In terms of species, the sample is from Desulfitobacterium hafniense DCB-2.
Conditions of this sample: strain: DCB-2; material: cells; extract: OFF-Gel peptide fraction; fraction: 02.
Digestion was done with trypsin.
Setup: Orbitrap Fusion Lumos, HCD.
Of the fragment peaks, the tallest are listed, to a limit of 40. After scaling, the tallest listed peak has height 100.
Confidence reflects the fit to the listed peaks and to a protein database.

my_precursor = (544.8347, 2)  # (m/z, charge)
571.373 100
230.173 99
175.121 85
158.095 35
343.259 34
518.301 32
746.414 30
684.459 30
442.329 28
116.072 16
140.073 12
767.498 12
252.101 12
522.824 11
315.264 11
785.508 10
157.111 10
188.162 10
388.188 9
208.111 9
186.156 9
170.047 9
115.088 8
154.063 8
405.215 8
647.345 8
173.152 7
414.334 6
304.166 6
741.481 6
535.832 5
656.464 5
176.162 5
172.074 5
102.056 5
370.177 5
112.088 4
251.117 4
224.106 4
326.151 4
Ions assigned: 175.121 -> y1 +R; 304.166 -> y2 +E; 405.215 -> y3 +T; 518.301 -> y4 +I; 647.345 -> y5 +E; 746.414 -> y6 +V; 343.259 -> b1 +(tmt)-L; 442.329 -> b2 +V; 571.373 -> b3 +E; 684.459 -> b4 +I; 785.508 -> b5 +T; 157.111 -> y1-H2O; 158.095 -> y1-NH3; 388.188 -> y3-NH3; 767.498 -> b5-H2O; 315.264 -> a1; 414.334 -> a2; 656.464 -> a4; 535.832 -> p-H2O^2; 102.056 -> Imm-E; 112.088 -> Imm-R-NH3; 230.173 -> intact tag
Top candidate: (tmt)-LVEITER
Conf.: confident
PTMs: a TMT 6/10/11-plex tag on the N-terminus; Matched intensity: 80%; Backbone bonds with an ion: 6 of 6; Protein: Small ribosomal subunit protein uS17 (rpsQ, B8G1X5); Position in protein: 76-82; Species: Desulfitobacterium hafniense